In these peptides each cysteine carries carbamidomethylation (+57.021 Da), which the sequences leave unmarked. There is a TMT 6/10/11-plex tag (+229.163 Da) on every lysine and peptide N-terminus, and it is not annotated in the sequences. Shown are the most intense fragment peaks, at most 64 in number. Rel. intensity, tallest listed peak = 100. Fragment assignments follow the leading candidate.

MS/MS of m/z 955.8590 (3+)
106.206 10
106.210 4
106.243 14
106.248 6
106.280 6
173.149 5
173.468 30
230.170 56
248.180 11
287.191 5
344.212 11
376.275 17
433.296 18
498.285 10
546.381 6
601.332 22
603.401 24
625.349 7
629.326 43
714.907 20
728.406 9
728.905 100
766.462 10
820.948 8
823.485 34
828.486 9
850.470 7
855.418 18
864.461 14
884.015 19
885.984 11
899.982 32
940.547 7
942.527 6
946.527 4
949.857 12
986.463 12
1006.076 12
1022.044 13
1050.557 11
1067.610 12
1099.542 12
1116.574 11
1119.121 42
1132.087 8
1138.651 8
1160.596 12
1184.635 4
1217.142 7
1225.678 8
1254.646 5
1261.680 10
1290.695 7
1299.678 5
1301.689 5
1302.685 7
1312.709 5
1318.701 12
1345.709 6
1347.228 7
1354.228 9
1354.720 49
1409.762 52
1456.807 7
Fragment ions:
| m/z | ion |
|---|---|
| 376.28 | y1 |
| 433.30 | y2 |
| 546.38 | y3 |
| 603.40 | y4 |
| 766.46 | y5 |
| 823.49 | y6 |
| 1067.61 | y8 |
| 1138.65 | y9 |
| 1225.68 | y10 |
| 1312.71 | y11 |
| 1409.76 | y12 |
| 884.02 | y13^2+ |
| 940.55 | y14^2+ |
| 1006.08 | y15^2+ |
| 1119.12 | y17^2+ |
| 1184.64 | y18^2+ |
| 1261.68 | y20^2+ |
| 287.19 | b1 |
| 344.21 | b2 |
| 498.29 | b4 |
| 629.33 | b5 |
| 855.42 | b7 |
| 986.46 | b8 |
| 1099.54 | b9 |
| 1456.81 | b10 |
| 728.91 | b10^2+ |
| 820.95 | b12^2+ |
| 864.46 | b13^2+ |
| 899.98 | b14^2+ |
| 1022.04 | b16^2+ |
| 1050.56 | b17^2+ |
| 1132.09 | b18^2+ |
| 1160.60 | b19^2+ |
| 1217.14 | b20^2+ |
| 601.33 | a5 |
| 949.86 | precursor-H2O^3+ |
| 828.49 | int(PEMLK) |
| 230.17 | whole tag |
ID: GGPGMPEMLKPSSAIMGYGLGK - 0.99
Precursor error: -0.7 ppm; Intensity explained: 72%; Backbone bonds with an ion: 18 of 21; Neutral mass: 2864.555 Da; Order not shown by the fragments: P3-G4, P6-E7, I15-M16

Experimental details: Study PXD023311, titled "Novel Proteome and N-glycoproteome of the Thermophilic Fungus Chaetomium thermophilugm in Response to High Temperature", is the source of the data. Sample: Thermochaetoides thermophila. Recorded for this sample: strain: CGMCC 3.17990; material: mycelium; medium: CCM medium; time: 3 days growth; temperature: 30, 50 and 55 °C mixed in one TMT set; fraction: 8. The digestion used trypsin. The measurements used Q Exactive Plus as the mass spectrometer and HCD for fragmentation.